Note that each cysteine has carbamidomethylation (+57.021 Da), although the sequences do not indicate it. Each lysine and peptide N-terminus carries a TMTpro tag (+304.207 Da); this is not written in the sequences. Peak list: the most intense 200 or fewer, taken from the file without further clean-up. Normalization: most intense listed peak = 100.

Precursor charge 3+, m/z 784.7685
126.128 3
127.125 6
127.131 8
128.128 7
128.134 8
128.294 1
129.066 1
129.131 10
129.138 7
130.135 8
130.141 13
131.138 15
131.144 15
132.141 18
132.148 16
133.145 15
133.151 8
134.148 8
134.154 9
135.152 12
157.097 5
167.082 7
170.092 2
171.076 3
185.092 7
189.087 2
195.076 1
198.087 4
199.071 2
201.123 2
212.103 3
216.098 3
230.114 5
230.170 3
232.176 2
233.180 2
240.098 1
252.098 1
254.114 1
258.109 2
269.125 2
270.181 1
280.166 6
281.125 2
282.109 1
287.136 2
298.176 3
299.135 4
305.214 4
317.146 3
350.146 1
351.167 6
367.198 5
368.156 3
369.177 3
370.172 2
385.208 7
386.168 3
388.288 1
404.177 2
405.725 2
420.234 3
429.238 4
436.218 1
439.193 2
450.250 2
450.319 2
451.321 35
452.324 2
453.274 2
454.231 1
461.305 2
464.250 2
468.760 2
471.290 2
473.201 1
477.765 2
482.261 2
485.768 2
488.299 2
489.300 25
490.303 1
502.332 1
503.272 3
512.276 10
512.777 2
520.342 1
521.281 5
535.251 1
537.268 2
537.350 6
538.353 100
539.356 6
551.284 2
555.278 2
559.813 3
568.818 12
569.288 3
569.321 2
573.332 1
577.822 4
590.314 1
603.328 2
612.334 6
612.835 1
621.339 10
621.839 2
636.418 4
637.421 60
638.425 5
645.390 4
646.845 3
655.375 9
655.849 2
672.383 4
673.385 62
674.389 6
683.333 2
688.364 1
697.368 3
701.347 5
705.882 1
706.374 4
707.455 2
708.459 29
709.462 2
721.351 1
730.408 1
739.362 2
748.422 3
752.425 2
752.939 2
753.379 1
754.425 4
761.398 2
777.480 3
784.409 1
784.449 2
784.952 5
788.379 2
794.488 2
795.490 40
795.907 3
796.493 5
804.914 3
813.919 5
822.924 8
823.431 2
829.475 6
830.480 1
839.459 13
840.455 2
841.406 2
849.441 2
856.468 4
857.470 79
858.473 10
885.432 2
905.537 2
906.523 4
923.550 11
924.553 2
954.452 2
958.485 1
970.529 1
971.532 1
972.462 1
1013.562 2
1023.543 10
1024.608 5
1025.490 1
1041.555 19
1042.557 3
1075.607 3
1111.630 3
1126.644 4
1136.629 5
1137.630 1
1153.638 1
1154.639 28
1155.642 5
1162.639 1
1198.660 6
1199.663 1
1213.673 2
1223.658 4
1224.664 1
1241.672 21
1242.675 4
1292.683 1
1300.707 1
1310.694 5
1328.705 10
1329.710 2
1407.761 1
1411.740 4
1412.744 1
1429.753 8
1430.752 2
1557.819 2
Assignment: PSPSPSPSLSSTQSAVSK 99%
Modified residues: only the fixed ones; Monoisotopic mass: 2351.2829 Da; Precursor mass error: +0.3 ppm; Bond coverage: 13 of 17; Source protein: NADH dehydrogenase [ubiquinone] iron-sulfur protein 7, mitochondrial (Ndufs7, Q9DC70); Position in protein: 36-53; Species: Mus musculus; Measured neutral mass: 2351.284 Da; Specificity: one end was not made by the enzyme
Peak assignments: 538.35 -> y2, 857.47 -> b6, 673.39 -> b4, 637.42 -> y3, 795.49 -> y5, 451.32 -> y1, 708.46 -> y4, 1154.64 -> b9, 489.30 -> b2, 1241.67 -> b10, 1041.56 -> b8, 132.14 -> tag reporter, 132.15 -> tag reporter, 131.14 -> tag reporter, 133.15 -> tag reporter, 131.14 -> tag reporter, 839.46 -> b6-H2O, 130.14 -> tag reporter, 135.15 -> tag reporter, 923.55 -> y6, 858.47 -> b6 isotope, 129.13 -> tag reporter, 1328.71 -> b11, 1023.54 -> b8-H2O, 655.38 -> b4-H2O, 134.15 -> tag reporter, 130.14 -> tag reporter, 133.15 -> tag reporter, 1429.75 -> b12, 127.13 -> tag reporter, 134.15 -> tag reporter, 128.13 -> tag reporter, 129.14 -> tag reporter, 185.09 -> int(SP), 385.21 -> int(SPSL), 167.08 -> int(SP-H2O), 128.13 -> tag reporter, 539.36 -> y2 isotope, 674.39 -> b4 isotope, 829.48 -> a6, 127.13 -> tag reporter, 1198.66 -> y9, 280.17 -> int(PSL-H2O), 1155.64 -> b9 isotope, 1310.69 -> b11-H2O, 230.11 -> int(TQ), 638.43 -> y3 isotope, 1136.63 -> b9-H2O, 157.10 -> int(SP-CO), 796.49 -> y5 isotope, 1411.74 -> b12-H2O, 305.21 -> whole tag, 906.52 -> y6-NH3, 645.39 -> a4, 299.14 -> int(STQ-H2O), 1242.68 -> b10 isotope, 1223.66 -> b10-H2O, 1126.64 -> a9, 198.09 -> int(QS-H2O), 216.10 -> int(QS), 212.10 -> int(TQ-H2O), 369.18 -> int(SPSP), 1111.63 -> y8, 317.15 -> int(STQ), 171.08 -> int(ST-H2O), 298.18 -> int(PSL), 777.48 -> y5-H2O, 1042.56 -> b8 isotope, 126.13 -> tag reporter, 748.42 -> y12++, 709.46 -> y4 isotope, 201.12 -> int(SL), 452.32 -> y1 isotope, 1329.71 -> b11 isotope, 404.18 -> int(SSTQ), 453.27 -> y6-H2O++, 269.13 -> int(QSA-H2O), 1430.75 -> b12 isotope, 461.31 -> a2, 1213.67 -> a10, 1013.56 -> a8, 924.55 -> y6 isotope, 905.54 -> y6-H2O, 471.29 -> b2-H2O, 482.26 -> int(PSPSL), 287.14 -> int(QSA), 1557.82 -> b13, 189.09 -> int(ST), 752.43 -> b5-H2O, 490.30 -> b2 isotope, 520.34 -> y2-H2O, 830.48 -> a6 isotope, 1300.71 -> a11, 1137.63 -> b9-H2O isotope, 1224.66 -> b10-H2O isotope, 1412.74 -> b12-H2O isotope, 1199.66 -> y9 isotope

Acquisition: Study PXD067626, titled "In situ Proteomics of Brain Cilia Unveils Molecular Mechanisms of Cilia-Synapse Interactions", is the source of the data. Sample origin: Mus musculus. Conditions of this sample: extract: streptavidin-enriched biotinylated proteins; fraction: fraction 8. Digestion: trypsin. The method of fragmentation was HCD.